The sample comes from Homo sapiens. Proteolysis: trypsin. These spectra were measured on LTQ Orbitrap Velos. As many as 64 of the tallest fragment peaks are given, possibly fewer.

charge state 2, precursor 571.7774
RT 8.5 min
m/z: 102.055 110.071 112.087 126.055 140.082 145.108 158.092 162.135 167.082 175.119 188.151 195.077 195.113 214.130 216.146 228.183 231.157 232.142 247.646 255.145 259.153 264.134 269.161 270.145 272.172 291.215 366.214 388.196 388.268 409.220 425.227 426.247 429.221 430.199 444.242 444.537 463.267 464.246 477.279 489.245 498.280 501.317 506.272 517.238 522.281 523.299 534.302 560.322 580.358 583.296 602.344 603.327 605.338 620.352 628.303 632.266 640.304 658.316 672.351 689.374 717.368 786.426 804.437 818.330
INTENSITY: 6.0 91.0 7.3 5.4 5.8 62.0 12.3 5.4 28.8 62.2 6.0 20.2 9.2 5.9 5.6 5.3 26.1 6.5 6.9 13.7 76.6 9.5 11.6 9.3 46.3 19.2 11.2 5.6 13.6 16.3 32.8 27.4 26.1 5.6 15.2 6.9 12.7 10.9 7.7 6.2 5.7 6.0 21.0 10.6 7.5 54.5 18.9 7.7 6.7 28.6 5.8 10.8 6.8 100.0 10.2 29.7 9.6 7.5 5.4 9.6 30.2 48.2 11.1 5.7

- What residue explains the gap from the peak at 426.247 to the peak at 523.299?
  Gap: 97.052 | Match: proline (P) | Residue mass: 97.053

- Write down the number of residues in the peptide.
  9 residues.

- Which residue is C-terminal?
  Residue: arginine (R).

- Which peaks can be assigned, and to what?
  112.087 -> imm(R-NH3), 145.108 -> tag ion, 158.092 -> y1-NH3, 175.119 -> y1, 195.113 -> internal PP, 214.130 -> y2-H2O, 231.157 -> a1, 232.142 -> y2, 259.153 -> b1, 409.220 -> y4-NH3, 425.227 -> b3-H3PO4, 426.247 -> y4, 506.272 -> y5-NH3, 522.281 -> b4-H3PO4, 523.299 -> y5, 603.327 -> y6-NH3, 620.352 -> y6, 689.374 -> y7-H3PO4, 786.426 -> y8-H3PO4

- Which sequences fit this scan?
  (+144.10)-NPS(+79.97)PPPPGR
How sure: 99%
Alternative assignments: -

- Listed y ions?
  y1, y2, y4, y5 and y6.